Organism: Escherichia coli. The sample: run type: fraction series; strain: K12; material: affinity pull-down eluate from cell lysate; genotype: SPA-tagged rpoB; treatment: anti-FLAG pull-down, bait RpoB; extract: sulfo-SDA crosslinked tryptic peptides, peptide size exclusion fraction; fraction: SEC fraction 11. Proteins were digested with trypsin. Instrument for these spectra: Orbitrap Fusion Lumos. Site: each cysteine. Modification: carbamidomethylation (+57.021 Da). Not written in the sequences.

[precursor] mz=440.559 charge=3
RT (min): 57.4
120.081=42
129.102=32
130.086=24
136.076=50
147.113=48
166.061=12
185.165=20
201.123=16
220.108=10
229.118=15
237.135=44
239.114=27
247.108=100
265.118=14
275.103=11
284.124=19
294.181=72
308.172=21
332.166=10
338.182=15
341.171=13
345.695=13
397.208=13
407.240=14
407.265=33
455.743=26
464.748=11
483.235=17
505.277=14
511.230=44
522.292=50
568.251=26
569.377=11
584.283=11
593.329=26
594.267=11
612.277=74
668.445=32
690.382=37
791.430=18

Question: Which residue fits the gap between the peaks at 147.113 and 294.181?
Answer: They sit 147.068 apart, and that matches phenylalanine (F) (residue mass 147.068).

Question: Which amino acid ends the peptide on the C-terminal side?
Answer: Lysine, symbol K.

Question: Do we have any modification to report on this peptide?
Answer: No modification to report.

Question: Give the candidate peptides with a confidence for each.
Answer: EYVHTPADLFK
Reliability: 0.99

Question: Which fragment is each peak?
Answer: y1 (147.113), y2 (294.181), y3 (407.265), y4 (522.292), y5 (593.329), y6 (690.382), y6^2+ (345.695), y7 (791.430), y8^2+ (464.748), y1-18 (129.102), y1-17 (130.086), y8-18^2+ (455.743), y9-18^2+ (505.277), b2-18 (275.103), b4-18 (511.230), b5-18 (612.277), a2 (265.118), int(DL-28) (201.123), int(DL) (229.118), int(VH) (237.135), int(HT) (239.114), int(PAD) (284.124), int(VHT) (338.182), int(PADL) (397.208), immonium F (120.081), immonium Y (136.076)

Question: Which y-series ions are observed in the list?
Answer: y1, y2, y3, y4, y5, y6, y7 and y8.

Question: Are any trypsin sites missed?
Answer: No, none.

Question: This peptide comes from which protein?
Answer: DNA ligase (ligA, Q8XBL5), residues 466 to 476.

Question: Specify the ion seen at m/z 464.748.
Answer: At m/z 464.748 the ion is y8^2+, which denotes the last 8 residues (HTPADLFK), charge 2+.